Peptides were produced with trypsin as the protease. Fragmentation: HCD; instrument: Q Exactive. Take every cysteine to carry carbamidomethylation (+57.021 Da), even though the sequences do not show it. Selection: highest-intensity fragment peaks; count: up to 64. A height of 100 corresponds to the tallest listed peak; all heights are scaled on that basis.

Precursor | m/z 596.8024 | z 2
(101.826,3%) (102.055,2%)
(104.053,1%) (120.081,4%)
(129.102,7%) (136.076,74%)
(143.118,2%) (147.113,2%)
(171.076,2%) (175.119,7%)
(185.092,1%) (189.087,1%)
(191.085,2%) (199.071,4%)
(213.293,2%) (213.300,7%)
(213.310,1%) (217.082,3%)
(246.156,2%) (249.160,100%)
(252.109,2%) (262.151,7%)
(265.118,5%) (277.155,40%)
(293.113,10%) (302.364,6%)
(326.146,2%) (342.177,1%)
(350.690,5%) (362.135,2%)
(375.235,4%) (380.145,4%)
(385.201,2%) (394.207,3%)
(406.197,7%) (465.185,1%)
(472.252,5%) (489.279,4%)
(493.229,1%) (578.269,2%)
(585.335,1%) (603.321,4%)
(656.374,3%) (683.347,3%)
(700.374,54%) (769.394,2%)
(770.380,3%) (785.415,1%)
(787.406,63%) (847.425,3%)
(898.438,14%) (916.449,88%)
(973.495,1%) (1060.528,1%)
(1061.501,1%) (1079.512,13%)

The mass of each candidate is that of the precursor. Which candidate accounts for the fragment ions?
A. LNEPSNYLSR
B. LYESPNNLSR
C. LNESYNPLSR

Candidate B. Series b and y, matched ions: 4 for A, 14 for B and 4 for C.

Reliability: 0.99
Fragment annotation: {"102.055": "Imm-E", "136.076": "Imm-Y", "175.119": "y1", "185.092": "internal SP", "189.087": "internal ES-CO", "199.071": "internal ES-H2O", "217.082": "internal ES", "249.160": "a2", "262.151": "y2", "265.118": "internal YE-CO", "277.155": "b2", "293.113": "internal YE", "326.146": "internal PNN", "342.177": "y6-NH3++", "350.690": "y6++", "362.135": "internal YES-H2O", "375.235": "y3", "380.145": "internal YES", "385.201": "y7-H2O++", "394.207": "y7++", "406.197": "b3", "472.252": "y4-NH3", "489.279": "y4", "493.229": "b4", "603.321": "y5", "683.347": "y6-NH3", "700.374": "y6", "769.394": "y7-H2O", "770.380": "y7-NH3", "787.406": "y7", "898.438": "y8-H2O", "916.449": "y8", "1061.501": "y9-H2O", "1079.512": "y9"}